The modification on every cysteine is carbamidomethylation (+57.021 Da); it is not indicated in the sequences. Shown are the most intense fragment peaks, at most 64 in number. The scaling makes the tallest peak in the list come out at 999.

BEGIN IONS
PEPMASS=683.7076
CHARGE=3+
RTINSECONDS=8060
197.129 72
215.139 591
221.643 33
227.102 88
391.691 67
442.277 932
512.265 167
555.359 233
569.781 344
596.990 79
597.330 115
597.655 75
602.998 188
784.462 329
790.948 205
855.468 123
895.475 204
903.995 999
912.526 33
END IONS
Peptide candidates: {"ELPEAQREALQTQIPLGR": "fairly high"}
PTMs: none
Calculated monoisotopic mass: 2048.1015 Da
Error: -0.2 ppm
From protein: 3-oxoacyl-[acyl-carrier-protein] reductase (fabG, Q88LL6)
Residues: 194-211
Organism: Pseudomonas putida
Measured neutral mass: 2048.101 Da
Residues the ladder does not order: E1-L2, A5-L10, T12-Q13, P15-R18
Fragment ions: 903.995 (y16++), 442.277 (y4), 215.139 (a2), 784.462 (y7), 555.359 (y5), 790.948 (y14++), 895.475 (y16-NH3++), 602.998 (y16+++), 855.468 (y15++), 227.102 (int PE), 221.643 (y4++), 912.526 (y8)

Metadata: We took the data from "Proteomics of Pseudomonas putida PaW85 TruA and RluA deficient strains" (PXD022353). Taxonomy: Pseudomonas putida KT2440. Experimental condition: strain: PaW85 (KT2440 isogenic); material: whole cells; genotype: wild type; medium: M9 glucose + casamino acids; time: mid-log phase. Protein digestion was performed with trypsin. MS used: LTQ Orbitrap XL.